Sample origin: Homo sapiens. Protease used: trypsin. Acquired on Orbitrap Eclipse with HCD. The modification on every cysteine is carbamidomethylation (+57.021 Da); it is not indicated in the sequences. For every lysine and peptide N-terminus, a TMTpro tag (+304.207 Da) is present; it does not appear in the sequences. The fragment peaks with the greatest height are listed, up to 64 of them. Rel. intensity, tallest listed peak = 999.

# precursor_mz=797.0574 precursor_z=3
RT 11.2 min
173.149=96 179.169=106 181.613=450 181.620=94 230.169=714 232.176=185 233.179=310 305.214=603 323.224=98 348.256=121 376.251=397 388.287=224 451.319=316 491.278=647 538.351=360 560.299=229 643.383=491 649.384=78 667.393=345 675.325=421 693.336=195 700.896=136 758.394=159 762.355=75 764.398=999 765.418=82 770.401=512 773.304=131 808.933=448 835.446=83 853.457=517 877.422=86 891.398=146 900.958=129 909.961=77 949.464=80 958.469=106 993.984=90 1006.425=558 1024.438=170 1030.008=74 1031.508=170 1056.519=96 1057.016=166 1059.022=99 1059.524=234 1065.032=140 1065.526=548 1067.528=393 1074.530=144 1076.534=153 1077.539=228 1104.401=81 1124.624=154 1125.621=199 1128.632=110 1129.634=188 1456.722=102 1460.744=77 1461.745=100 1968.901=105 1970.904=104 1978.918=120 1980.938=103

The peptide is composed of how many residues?
13 residues.

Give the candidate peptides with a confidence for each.
1. ADS[Phospho]DSEDKGEESK: 0.95

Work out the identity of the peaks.
  305.214 intact tag
  348.256 a1+
  376.251 b1+
  451.319 y1+
  491.278 b2+
  538.351 y2+
  560.299 b3-H3PO4+
  643.383 y6++
  649.384 y3-H2O+
  667.393 y3+
  675.325 b4-H3PO4+
  700.896 y7++
  762.355 b5-H3PO4+
  764.398 prec-H3PO4+++
  765.418 y8++
  773.304 b4+
  808.933 y9++
  835.446 y5-H2O+
  853.457 y5+
  877.422 b11-H3PO4++
  891.398 b6-H3PO4+
  900.958 y11-H3PO4++
  958.469 y12-H3PO4++
  1006.425 b7-H3PO4+
  1104.401 b7+

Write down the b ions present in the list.
b1, b2, b4 and b7.

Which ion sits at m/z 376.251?
The ion b1+ gives the peak at m/z 376.251; it corresponds to the first residue (A), charge 1+.